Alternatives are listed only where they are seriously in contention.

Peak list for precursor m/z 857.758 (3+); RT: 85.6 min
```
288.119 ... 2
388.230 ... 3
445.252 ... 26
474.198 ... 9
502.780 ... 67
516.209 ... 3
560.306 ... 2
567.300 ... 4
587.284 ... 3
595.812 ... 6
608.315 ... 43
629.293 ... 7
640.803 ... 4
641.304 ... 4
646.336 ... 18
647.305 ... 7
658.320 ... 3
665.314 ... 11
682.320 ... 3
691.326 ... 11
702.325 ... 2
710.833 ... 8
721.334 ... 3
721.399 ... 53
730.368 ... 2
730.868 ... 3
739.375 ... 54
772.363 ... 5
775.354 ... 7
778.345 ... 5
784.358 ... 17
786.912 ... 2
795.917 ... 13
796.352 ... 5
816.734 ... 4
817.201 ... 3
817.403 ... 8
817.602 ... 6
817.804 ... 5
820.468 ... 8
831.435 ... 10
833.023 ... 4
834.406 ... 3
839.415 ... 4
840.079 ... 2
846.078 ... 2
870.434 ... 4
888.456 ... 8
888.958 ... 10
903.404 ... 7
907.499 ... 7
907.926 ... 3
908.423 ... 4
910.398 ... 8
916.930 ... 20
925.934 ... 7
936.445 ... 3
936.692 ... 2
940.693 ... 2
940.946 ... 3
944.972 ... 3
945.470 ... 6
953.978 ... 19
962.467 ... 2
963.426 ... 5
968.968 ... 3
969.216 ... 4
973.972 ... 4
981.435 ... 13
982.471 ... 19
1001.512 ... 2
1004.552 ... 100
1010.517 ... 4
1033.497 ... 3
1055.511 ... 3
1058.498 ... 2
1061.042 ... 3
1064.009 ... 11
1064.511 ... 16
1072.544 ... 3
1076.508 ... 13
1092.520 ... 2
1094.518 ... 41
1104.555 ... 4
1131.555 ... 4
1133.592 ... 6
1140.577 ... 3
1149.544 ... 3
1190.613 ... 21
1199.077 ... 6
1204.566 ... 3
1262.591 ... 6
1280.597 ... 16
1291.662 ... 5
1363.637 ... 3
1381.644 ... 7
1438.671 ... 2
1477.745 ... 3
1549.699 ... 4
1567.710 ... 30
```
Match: EYASTIMNALWTGEPSVIYGNVR, probability 99%
Molecular formula: C115H175N29O36S; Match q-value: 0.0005; Precursor neutral mass: 2570.252 Da
Annotation:
* 1004.552 = y9
* 502.780 = y9^2
* 739.375 = y13^2
* 721.399 = y6
* 608.315 = y5
* 1094.518 = b10
* 1567.710 = b14
* 445.252 = y4
* 1190.613 = y11
* 953.978 = y17^2
* 646.336 = y12^2
* 1280.597 = b11
* 1076.508 = b10-H2O
* 795.917 = y14^2
* 981.435 = b9
* 665.314 = b6
* 831.435 = y15^2
* 888.958 = y16^2 13C
* 474.198 = internal WTGE
* 820.468 = y7
* 888.456 = y16^2
* 910.398 = b8
* 907.499 = y8
* 1381.644 = b12
* 647.305 = b6-H2O
* 1133.592 = y10
* 595.812 = y11^2
* 1262.591 = b11-H2O
* 945.470 = y17-NH3^2
* 963.426 = b9-H2O
* 1291.662 = y12
* 778.345 = b7-H2O
* 796.352 = b7
* 1104.555 = y20^2
* 1010.517 = y18^2
* 1131.555 = y21-NH3^2
* 567.300 = y10^2
* 1549.699 = b14-H2O
* 944.972 = y17-H2O^2
* 1477.745 = y13
* 388.230 = y3
* 1061.042 = y19^2
* 1363.637 = b12-H2O
* 730.868 = y13-NH3^2
* 730.368 = y13-H2O^2
* 786.912 = y14-H2O^2
* 288.119 = internal TGE
* 560.306 = internal PSVIY
* 1438.671 = b13
* 1001.512 = y18-H2O^2

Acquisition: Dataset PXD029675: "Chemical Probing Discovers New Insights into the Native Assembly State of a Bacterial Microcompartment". The sample was taken from Salmonella enterica subsp. enterica serovar Typhimurium str. LT2. Experimental condition: strain: LT2; treatment: DSSO cross-linker. Protein digestion was performed with trypsin. Spectra were recorded on Orbitrap Fusion Lumos using CID fragmentation.